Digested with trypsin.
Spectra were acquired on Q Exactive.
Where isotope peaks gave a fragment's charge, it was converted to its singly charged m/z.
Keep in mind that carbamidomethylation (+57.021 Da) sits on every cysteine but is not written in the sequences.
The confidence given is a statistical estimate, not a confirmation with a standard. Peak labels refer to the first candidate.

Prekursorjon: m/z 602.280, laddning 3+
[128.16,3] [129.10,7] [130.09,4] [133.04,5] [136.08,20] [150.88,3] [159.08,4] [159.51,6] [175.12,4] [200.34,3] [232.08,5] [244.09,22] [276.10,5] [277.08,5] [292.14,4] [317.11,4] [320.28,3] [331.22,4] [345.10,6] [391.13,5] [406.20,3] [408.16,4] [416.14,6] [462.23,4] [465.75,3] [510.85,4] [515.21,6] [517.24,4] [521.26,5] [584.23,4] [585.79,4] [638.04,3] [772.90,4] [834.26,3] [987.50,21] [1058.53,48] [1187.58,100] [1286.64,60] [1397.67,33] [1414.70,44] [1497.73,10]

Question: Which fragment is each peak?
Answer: 1187.58 = y12, 1286.64 = y13, 1058.53 = y11, 1414.70 = y14, 1397.67 = y14-NH3, 244.09 = b3, 987.50 = y10, 1497.73 = y15-CH4SO, 277.08 = internal-EM[Oxidation], 391.13 = b4, 276.10 = internal-M[Oxidation]Q, 521.26 = y11-NH3++, 175.12 = y1, 331.22 = y2, 159.08 = internal-GT, 465.75 = y9++

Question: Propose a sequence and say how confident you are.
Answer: GGEM[Oxidation]QVEAGGTSPAGERR (high, 99%)

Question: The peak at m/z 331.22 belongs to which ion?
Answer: m/z 331.22, ion y2, the last 2 residues (RR), charge 1+.

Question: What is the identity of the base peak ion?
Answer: Ion y12 is the peak at m/z 1187.58: the last 12 residues (EAGGTSPAGERR), charge 1+.

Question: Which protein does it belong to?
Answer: VPS10 domain-containing receptor SorCS3 (SORCS3, Q9UPU3), residues 98 to 115.

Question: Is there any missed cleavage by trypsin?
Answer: The enzyme failed to cut after R17, giving a count of 1.